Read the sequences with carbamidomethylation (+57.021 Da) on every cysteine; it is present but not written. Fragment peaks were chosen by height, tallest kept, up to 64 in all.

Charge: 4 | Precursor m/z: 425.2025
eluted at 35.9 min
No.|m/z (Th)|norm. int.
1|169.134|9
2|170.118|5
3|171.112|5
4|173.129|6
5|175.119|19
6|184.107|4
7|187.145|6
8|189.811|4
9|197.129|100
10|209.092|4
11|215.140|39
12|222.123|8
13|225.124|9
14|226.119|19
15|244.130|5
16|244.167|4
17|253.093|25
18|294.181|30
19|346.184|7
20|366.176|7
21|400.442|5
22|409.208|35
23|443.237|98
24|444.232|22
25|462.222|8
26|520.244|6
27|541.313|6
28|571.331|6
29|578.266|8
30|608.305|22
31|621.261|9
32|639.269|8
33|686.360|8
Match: EIGSHDELMDKPNGR
Est. probability: 99%
Modified residues: none; Monoisotopic mass: 1696.7839 Da; Error: -1.8 ppm; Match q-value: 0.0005; Precursor neutral mass: 1696.781 Da; Residues the ladder does not order: E1-D6, E7-L8, N13-G14
Identified fragments:
  171.112 internal IG
  175.119 y1
  215.140 a2
  222.123 y4^2
  225.124 b2-18
  244.130 internal DK
  253.093 internal HD
  346.184 y3
  409.208 y7^2
  443.237 y4
  571.331 y5
  621.261 b6-18
  639.269 b6
  686.360 y6

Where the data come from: Log-phase biomass pooled from duplicate cultures; SDS/HEPES lysis, DTT/iodoacetamide, magnetic bead (SP3-like) cleanup, overnight trypsin digestion; reverse-phase LC-MS/MS on a Q Exactive, technical triplicate injections, spectral counting. Experimental condition: organism: Thalassiosira pseudonana; strain: CCMP1335; material: whole cells; treatment: cobalt added (no zinc); time: log phase; medium: EDTA-buffered trace metal seawater medium. The digest was prepared with trypsin. Which instrument? Q Exactive.